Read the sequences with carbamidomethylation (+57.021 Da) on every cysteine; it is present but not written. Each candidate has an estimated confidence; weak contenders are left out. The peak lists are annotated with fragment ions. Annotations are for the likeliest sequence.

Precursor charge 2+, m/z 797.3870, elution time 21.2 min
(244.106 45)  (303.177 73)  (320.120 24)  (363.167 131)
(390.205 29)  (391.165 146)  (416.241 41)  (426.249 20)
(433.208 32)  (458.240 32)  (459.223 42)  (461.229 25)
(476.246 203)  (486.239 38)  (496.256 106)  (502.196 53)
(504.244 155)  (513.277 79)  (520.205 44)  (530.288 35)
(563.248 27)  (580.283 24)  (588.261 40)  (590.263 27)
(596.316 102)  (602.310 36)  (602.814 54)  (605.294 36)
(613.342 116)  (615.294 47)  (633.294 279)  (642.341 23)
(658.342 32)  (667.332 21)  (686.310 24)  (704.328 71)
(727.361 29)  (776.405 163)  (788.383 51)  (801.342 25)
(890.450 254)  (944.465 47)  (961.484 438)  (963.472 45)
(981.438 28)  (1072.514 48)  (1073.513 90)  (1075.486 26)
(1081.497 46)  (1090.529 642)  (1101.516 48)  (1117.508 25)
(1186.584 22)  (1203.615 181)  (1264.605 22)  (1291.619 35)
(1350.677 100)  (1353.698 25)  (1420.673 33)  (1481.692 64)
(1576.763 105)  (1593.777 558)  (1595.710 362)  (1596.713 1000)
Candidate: not identified
Precursor neutral mass: 1592.759 Da

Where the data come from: The sample was obtained from Homo sapiens. The digesting enzyme was trypsin. The experiment used maXis as its mass spectrometer.